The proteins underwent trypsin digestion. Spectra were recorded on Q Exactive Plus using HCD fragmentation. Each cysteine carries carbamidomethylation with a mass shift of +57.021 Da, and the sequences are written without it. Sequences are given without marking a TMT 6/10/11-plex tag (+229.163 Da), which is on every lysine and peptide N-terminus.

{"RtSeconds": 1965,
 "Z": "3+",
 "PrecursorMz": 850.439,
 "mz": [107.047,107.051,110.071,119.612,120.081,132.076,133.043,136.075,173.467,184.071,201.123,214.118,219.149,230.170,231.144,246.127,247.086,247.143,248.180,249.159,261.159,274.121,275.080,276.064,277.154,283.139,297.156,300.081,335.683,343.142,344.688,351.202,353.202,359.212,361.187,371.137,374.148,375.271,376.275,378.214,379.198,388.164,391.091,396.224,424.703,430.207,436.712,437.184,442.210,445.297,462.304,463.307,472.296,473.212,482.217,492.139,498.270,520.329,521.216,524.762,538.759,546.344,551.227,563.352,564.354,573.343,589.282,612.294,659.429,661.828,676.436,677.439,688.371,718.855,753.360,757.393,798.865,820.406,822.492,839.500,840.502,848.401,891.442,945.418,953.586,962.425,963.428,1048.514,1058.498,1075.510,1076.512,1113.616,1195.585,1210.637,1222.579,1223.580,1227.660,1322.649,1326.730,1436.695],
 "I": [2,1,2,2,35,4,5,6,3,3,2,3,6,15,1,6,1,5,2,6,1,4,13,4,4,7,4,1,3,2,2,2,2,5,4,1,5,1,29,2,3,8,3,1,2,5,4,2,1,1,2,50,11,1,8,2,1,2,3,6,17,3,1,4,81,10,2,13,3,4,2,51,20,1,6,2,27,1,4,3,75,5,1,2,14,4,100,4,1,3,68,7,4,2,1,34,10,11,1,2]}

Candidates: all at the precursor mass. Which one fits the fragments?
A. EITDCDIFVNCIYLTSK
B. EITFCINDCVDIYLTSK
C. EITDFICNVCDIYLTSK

Answer: A, EITDCDIFVNCIYLTSK. Number of matched b and y ions: 19 for A, 10 for B and 11 for C.

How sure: very high, 99%
Peak labels:
ion	m/z
y1	376.275
y2	463.307
y3	564.354
y4	677.439
y5	840.502
y6	953.586
y7	1113.616
y8	1227.660
y9	1326.730
b1	359.212
b2	472.296
b3	573.343
b4	688.371
b5	848.401
b6	963.428
b7	1076.512
b8	1223.580
b9	1322.649
b10	1436.695
y2-H2O	445.297
y3-H2O	546.344
y4-H2O	659.429
y5-H2O	822.492
y8-NH3	1210.637
b6-H2O	945.418
b7-H2O	1058.498
a5	820.406
a7	1048.514
a8	1195.585
int(VN)	214.118
int(FV-CO)	219.149
int(CI-CO)	246.127
int(NC-CO)	247.086
int(FV)	247.143
int(IY-CO)	249.159
int(IF)	261.159
int(CI)	274.121
int(NC)	275.080
int(DC)	276.064
int(IY)	277.154
int(FVN)	361.187
int(VNC)	374.148
int(NCI)	388.164
int(DCD)	391.091
int(CIY)	437.184
int(TDCD)	492.139
int(FVNC)	521.216
int(NCIY)	551.227
imm(F)	120.081
imm(C(cam))	133.043
imm(Y)	136.075
tag ion	230.170